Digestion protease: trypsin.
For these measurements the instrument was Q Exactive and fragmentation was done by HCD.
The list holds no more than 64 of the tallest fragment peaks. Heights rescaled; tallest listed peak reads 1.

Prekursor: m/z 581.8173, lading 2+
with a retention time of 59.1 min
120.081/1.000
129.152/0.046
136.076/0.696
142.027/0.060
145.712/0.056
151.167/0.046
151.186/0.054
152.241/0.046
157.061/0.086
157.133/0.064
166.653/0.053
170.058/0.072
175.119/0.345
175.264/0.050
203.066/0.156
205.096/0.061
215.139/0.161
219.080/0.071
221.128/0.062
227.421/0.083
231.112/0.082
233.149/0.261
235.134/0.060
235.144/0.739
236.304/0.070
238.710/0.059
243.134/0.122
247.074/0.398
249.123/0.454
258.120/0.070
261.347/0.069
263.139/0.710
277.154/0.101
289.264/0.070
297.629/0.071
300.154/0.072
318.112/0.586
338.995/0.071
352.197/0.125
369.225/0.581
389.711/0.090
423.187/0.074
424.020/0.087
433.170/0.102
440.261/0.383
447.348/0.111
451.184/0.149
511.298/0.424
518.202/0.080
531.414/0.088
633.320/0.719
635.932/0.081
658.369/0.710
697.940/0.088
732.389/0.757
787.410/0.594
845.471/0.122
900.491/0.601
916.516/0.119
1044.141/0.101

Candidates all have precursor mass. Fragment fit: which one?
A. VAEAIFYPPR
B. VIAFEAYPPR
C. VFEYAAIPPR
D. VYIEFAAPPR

D fits best.

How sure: near certain, 99%
Ions assigned: {"120.081": "imm(F)", "136.076": "imm(Y)", "175.119": "y1", "215.139": "int. IE-28", "235.144": "a2", "243.134": "int. IE", "263.139": "b2", "277.154": "int. YI", "352.197": "y3-17", "369.225": "y3", "440.261": "y4", "511.298": "y5", "658.369": "y6", "787.410": "y7", "900.491": "y8"}